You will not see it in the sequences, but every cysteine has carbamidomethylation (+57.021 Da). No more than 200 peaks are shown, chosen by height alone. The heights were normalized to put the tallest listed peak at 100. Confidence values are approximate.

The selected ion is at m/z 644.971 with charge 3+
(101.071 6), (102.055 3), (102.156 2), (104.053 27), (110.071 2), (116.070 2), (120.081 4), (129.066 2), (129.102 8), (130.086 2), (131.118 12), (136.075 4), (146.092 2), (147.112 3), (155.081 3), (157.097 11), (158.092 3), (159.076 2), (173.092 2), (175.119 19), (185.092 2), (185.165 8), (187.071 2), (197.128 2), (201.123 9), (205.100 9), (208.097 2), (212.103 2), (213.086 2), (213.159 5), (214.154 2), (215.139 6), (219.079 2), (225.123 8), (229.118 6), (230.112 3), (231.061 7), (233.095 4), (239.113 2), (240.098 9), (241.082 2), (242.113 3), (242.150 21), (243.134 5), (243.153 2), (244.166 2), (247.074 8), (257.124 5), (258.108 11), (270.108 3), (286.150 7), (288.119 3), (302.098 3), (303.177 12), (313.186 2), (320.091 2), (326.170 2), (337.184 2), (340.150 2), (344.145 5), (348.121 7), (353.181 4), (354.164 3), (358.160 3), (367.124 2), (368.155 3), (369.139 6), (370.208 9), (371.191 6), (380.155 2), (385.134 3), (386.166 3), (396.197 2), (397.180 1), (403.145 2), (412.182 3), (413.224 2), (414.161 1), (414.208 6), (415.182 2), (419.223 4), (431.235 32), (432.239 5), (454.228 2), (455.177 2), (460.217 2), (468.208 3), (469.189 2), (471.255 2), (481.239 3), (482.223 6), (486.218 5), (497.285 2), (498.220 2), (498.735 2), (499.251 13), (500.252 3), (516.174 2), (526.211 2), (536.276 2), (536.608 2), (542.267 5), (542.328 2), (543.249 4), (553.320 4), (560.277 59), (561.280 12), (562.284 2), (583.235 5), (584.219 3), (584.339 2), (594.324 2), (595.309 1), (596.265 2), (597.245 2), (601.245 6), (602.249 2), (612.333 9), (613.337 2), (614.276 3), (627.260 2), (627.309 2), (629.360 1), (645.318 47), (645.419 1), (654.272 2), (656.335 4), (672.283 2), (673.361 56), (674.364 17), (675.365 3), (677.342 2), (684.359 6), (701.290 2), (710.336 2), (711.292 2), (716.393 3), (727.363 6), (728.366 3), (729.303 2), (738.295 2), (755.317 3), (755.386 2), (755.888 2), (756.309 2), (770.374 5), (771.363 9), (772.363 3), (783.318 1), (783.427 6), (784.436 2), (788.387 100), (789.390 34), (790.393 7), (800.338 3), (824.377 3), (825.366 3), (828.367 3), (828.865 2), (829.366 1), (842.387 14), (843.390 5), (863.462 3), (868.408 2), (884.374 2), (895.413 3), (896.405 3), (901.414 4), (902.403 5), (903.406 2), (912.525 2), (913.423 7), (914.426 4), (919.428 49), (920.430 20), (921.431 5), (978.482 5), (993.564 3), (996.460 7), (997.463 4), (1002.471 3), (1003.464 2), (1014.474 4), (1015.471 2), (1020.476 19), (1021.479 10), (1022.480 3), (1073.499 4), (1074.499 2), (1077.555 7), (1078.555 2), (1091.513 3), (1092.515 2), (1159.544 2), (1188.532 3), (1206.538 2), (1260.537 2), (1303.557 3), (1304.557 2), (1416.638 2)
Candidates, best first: {"LQQELDDATMDLEQQR": "almost certain"}
Mods: none; Molecular formula: C78H129N23O32S; Monoisotopic mass: 1931.8895 Da; Explained intensity: 75%; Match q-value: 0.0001; Stretches of unproven order: L1-Q2
Assignments:
101.071,imm(Q)
102.055,imm(E)
104.053,imm(M)
155.081,internal-AT-H2O
158.092,y1-NH3
159.076,internal-DA-CO
173.092,internal-AT
175.119,y1
187.071,internal-DA
201.123,internal-LD-CO
205.100,internal-TM-CO
214.154,a2
215.139,internal-EL-CO
219.079,internal-MD-CO
225.123,b2-NH3
229.118,internal-LD
230.112,internal-QE-CO
231.061,internal-DD
233.095,internal-TM
240.098,internal-QE-H2O
242.150,b2
243.134,internal-EL
243.153,b2 iso1
247.074,internal-MD
257.124,internal-QQ
258.108,internal-QE
270.108,internal-DAT-H2O
286.150,y2-NH3
288.119,internal-DAT
302.098,internal-DDA
303.177,y2
337.184,y5++
340.150,internal-ELD-H2O
344.145,internal-LDD
348.121,internal-TMD
353.181,b3-NH3
358.160,internal-ELD
368.155,internal-QQE-H2O
370.208,b3
371.191,internal-QEL
386.166,internal-QQE
403.145,internal-DDAT
413.224,y3-H2O
414.208,y3-NH3
415.182,internal-LDDA
431.235,y3
432.239,y3 iso1
460.217,y7++
471.255,a4
481.239,b4-H2O
482.223,b4-NH3
486.218,internal-QELD
499.251,b4
500.252,b4 iso1
542.267,y4-H2O
543.249,y4-NH3
560.277,y4
561.280,y4 iso1
562.284,y4 iso2
584.339,a5
594.324,b5-H2O
595.309,b5-NH3
612.333,b5
613.337,b5 iso1
656.335,y5-NH3
673.361,y5
674.364,y5 iso1
675.365,y5 iso2
710.336,b6-NH3
727.363,b6
728.366,b6 iso1
770.374,y6-H2O
771.363,y6-NH3
772.363,y6-NH3 iso1
788.387,y6
789.390,y6 iso1
790.393,y6 iso2
824.377,b7-H2O
825.366,b7-NH3
842.387,b7
843.390,b7 iso1
895.413,b8-H2O
896.405,b8-NH3
901.414,y7-H2O
902.403,y7-NH3
903.406,y7-NH3 iso1
913.423,b8
914.426,b8 iso1
919.428,y7
920.430,y7 iso1
921.431,y7 iso2
996.460,b9-H2O
997.463,b9-H2O iso1
1002.471,y8-H2O
1014.474,b9
1015.471,b9 iso1
1020.476,y8
1021.479,y8 iso1
1022.480,y8 iso2
1073.499,y9-H2O
1074.499,y9-H2O iso1
1091.513,y9
1092.515,y9 iso1
1188.532,y10-H2O
1206.538,y10
1260.537,b11
1303.557,y11-H2O
1304.557,y11-H2O iso1
1416.638,y12-H2O
Probably mixed in: VIVDFSSPNIAK (2+, m/z 645.36): y1 147.112, b2 213.159, y5 542.328, y6 629.360, y7 716.393, y8 863.462, y9 978.482, y10 1077.555

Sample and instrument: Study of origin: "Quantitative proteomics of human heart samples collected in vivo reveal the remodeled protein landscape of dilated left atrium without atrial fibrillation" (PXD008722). The sample analysed here came from Homo sapiens. The sample: material: right atrium biopsy; clinical group: mitral valve regurgitation; fraction: 2. Enzyme used for proteolysis: trypsin. Measured on Q Exactive (HCD).